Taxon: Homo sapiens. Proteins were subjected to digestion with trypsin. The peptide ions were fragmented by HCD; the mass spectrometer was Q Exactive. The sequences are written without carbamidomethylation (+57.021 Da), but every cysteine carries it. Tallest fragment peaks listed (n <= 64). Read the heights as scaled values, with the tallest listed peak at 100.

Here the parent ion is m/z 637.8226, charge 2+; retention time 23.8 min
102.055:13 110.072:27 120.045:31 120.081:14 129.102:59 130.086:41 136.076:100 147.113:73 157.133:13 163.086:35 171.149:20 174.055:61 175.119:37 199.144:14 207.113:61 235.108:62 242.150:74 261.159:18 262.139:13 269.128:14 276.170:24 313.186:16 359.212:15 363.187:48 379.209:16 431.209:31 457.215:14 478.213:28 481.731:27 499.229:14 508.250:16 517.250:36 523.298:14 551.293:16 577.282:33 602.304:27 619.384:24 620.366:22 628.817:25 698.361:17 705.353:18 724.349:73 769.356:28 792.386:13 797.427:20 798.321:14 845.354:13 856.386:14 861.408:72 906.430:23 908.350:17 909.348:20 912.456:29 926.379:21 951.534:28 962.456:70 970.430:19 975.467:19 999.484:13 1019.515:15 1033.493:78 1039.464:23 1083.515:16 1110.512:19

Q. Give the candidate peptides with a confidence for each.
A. AGIATHFVDSEK
Probability correct: 99%
Competing matches: nothing close

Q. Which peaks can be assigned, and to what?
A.
102.055,immonium E
110.072,immonium H
120.081,immonium F
129.102,y1-18
130.086,y1-17
147.113,y1
242.150,b3
313.186,b4
363.187,y3
431.209,y7^2
478.213,y4
481.731,y8^2
499.229,int. HFVD
508.250,y9-18^2
517.250,y9^2
523.298,a6
551.293,b6
577.282,y5
602.304,y11^2
628.817,precursor-18^2
698.361,b7
724.349,y6
797.427,b8
861.408,y7
912.456,b9
962.456,y8
999.484,b10
1033.493,y9
1110.512,b11-18

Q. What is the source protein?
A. 3-hydroxyisobutyryl-CoA hydrolase, mitochondrial (HIBCH, Q6NVY1), residues 210 to 221.